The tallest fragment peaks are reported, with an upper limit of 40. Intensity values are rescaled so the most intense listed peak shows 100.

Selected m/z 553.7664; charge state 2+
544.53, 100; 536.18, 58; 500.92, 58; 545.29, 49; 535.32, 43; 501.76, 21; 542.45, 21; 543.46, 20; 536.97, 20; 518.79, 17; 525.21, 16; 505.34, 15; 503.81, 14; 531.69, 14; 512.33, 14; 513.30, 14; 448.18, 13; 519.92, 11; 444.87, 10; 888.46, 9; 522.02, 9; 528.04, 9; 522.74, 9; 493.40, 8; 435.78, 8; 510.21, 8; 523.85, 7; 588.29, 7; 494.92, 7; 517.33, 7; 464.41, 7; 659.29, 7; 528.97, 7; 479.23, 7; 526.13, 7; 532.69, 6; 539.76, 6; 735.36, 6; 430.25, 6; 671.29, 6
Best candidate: SMSAAANQQAK 0.90
Modified residues: none
Elemental formula: C43H75N15O17S
Mass error: -0.3 ppm
Bond coverage: 4 of 10
Measured neutral mass: 1105.518 Da
Assignments: 430.25 -> b5-H2O; 444.87 -> y9²⁺; 448.18 -> b5; 510.21 -> y10²⁺; 544.53 -> p-H2O²⁺; 588.29 -> y5; 659.29 -> y6; 888.46 -> y9

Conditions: The digest was prepared with trypsin. The method of fragmentation was CID. Fragment tolerance: 0.5 m/z.